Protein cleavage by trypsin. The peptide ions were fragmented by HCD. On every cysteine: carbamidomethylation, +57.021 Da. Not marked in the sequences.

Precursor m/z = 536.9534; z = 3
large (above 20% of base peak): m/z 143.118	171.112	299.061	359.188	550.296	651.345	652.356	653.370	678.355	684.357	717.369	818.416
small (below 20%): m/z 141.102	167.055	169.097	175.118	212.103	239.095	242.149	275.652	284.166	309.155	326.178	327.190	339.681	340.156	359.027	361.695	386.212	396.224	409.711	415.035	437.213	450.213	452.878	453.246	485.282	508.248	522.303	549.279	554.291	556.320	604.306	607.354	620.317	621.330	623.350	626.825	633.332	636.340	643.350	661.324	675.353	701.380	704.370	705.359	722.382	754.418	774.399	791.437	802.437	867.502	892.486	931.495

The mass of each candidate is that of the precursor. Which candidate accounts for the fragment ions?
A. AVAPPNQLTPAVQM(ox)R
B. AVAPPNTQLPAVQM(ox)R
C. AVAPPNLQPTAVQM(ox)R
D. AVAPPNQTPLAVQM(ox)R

A, namely AVAPPNQLTPAVQM(ox)R.

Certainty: very strong
Annotated peaks: {"141.102": "int. AP-CO", "143.118": "a2", "169.097": "int. AP", "171.112": "b2", "175.118": "y1", "212.103": "int. PN", "242.149": "b3", "309.155": "int. PPN", "327.190": "y6-CH4SO++", "359.188": "y6++", "386.212": "y3-CH4SO", "396.224": "int. PAVQ", "409.711": "y7++", "437.213": "int. PPNQ", "450.213": "y3", "453.246": "int. PNQL", "485.282": "y4-CH4SO", "522.303": "a6", "549.279": "y4", "550.296": "b6", "554.291": "int. PNQLT", "556.320": "y5-CH4SO", "620.317": "y5", "626.825": "y11-H2O++", "651.345": "int. PPNQLT", "652.356": "y12-CH4SO++", "653.370": "y6-CH4SO", "661.324": "b7-NH3", "675.353": "y12-H2O++", "678.355": "b7", "684.357": "y12++", "717.369": "y6", "754.418": "y7-CH4SO", "791.437": "b8", "818.416": "y7", "867.502": "y8-CH4SO", "892.486": "b9", "931.495": "y8"}